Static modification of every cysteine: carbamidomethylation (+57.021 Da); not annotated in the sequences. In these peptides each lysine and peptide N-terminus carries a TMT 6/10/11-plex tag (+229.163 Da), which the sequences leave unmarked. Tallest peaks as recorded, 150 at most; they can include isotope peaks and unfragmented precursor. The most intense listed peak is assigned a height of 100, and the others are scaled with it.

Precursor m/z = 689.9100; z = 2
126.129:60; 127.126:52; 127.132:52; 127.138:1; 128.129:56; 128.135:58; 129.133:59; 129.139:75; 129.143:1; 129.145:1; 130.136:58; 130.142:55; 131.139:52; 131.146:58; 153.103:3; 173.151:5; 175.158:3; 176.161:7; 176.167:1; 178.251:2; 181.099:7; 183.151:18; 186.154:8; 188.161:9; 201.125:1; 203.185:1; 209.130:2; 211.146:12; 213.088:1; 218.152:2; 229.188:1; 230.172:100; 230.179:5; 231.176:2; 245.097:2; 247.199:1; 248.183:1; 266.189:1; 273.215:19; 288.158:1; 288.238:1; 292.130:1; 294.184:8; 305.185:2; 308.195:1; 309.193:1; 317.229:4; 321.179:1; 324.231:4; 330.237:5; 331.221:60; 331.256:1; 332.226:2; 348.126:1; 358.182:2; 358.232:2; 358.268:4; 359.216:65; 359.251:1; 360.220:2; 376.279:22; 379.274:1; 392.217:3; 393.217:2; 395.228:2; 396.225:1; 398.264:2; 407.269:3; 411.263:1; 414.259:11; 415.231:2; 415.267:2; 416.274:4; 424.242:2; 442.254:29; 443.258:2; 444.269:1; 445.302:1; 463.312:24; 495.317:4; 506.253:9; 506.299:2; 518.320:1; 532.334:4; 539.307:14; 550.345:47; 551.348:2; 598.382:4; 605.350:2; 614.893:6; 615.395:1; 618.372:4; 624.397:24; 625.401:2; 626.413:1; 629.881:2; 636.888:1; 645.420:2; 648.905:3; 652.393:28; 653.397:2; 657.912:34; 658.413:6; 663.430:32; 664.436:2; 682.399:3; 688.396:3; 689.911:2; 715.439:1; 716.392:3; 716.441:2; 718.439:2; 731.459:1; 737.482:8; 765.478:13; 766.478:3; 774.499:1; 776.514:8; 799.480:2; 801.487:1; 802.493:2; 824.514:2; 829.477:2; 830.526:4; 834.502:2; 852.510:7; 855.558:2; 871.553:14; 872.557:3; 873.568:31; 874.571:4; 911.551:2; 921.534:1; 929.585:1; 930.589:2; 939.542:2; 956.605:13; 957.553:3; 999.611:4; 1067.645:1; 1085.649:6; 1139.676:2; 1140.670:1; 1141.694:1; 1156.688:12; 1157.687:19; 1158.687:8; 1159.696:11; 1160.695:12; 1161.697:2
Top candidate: EM(ox)PIISSK (0.99)
Modifications: oxidation on M2 | Theoretical neutral mass: 1377.7943 Da | Precursor error: +8.1 ppm | Explained intensity: 77% | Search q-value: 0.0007 | Observed mass: 1377.805 Da
Peak assignments:
126.13 reporter ion
127.13 reporter ion
127.13 reporter ion
127.14 reporter ion
128.13 reporter ion
128.14 reporter ion
129.13 reporter ion
129.14 reporter ion
129.14 reporter ion
129.15 reporter ion
130.14 reporter ion
130.14 reporter ion
131.14 reporter ion
131.15 reporter ion
230.17 whole tag
231.18 whole tag M+1
288.16 int ISS
324.23 int PII
331.22 a1
332.23 a1 M+1
358.18 int M(ox)PI
358.27 y1-H2O
359.22 b1
359.25 y1-NH3
360.22 b1 M+1
376.28 y1
411.26 int PIIS
442.25 b2-CH4SO
443.26 b2-CH4SO M+1
445.30 y2-H2O
463.31 y2
506.25 b2
532.33 y3-H2O
539.31 b3-CH4SO
550.35 y3
551.35 y3 M+1
645.42 y4-H2O
652.39 b4-CH4SO
653.40 b4-CH4SO M+1
657.91 prec-CH4SO++
658.41 prec-CH4SO++ M+1
663.43 y4
664.44 y4 M+1
688.40 a4
689.91 prec++
716.39 b4
765.48 b5-CH4SO
766.48 b5-CH4SO M+1
776.51 y5
801.49 a5
829.48 b5
852.51 b6-CH4SO
855.56 y6-H2O
873.57 y6
874.57 y6 M+1
939.54 b7-CH4SO
956.61 y7-CH4SO

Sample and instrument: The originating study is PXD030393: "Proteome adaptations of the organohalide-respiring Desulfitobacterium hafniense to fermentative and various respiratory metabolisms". The sample derives from Desulfitobacterium hafniense DCB-2. The digesting enzyme was trypsin. Fragmentation was carried out by HCD, with Orbitrap Fusion Lumos as the instrument.